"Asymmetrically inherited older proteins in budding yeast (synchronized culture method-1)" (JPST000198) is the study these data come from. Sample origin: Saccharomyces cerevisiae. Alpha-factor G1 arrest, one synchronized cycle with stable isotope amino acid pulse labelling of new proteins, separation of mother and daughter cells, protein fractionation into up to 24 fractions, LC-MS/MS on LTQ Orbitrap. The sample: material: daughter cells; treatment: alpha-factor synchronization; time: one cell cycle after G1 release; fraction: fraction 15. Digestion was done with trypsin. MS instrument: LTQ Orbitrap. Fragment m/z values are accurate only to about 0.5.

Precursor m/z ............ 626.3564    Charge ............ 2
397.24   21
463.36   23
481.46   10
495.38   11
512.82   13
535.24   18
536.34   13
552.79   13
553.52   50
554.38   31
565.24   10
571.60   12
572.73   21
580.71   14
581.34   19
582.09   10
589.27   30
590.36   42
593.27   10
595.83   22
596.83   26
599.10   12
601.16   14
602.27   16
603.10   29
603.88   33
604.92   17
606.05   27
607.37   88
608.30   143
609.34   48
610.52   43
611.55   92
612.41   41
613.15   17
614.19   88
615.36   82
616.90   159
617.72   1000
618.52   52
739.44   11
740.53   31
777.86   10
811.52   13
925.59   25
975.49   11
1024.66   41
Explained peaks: {"397.24": "y3+", "611.55": "y5+", "740.53": "y6+", "925.59": "y8+", "463.36": "y8++", "1024.66": "y9+", "617.72": "p-H2O++", "612.41": "y5+ isotope"}
Best hit: QVVNAETLHLK
Est. probability: 0.99
Precursor mass error: -0.0 ppm
Explained intensity: 50%
Bond coverage: 5 of 10
Protein's organism: Saccharomyces cerevisiae
Neutral mass: 1250.698 Da
Order taken from the database: Q1-V2, N4-A5, T7-L8, H9-K11